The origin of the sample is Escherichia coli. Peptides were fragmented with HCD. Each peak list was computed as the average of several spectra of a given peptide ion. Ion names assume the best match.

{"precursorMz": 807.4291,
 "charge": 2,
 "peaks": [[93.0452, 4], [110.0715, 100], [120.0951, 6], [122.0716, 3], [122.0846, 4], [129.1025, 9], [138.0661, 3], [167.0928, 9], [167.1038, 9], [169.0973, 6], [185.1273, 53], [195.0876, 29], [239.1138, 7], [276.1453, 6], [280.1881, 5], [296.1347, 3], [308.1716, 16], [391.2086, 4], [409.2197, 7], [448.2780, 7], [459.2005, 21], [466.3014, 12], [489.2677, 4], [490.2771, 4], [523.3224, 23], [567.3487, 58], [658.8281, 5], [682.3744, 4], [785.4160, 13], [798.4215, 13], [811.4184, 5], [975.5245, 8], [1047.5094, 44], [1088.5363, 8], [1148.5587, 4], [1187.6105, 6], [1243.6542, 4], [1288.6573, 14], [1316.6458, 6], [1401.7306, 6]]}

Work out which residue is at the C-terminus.
Residue: arginine (R).

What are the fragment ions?
imm. H (110.0715), y5 (567.3487), y1 (185.1273), b9 (1047.5094), GH internal (195.0876), b3 (308.1716), a12 (1288.6573), prec-18(2+) (798.4215), y4 (466.3014), GH-28 internal (167.0928), HT internal (239.1138), b4 (409.2197), PA internal (169.0973), b12 (1316.6458), b12(2+) (658.8281), y7 (811.4184), y6 (682.3744), y8(2+) (489.2677), b5-18 (490.2771), b4-18 (391.2086), b10 (1148.5587), GHT internal (296.1347)

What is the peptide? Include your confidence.
1. IGHTVER[Label:13C(6)15N(4)]EDTPAIR[Label:13C(6)15N(4)], probability 99%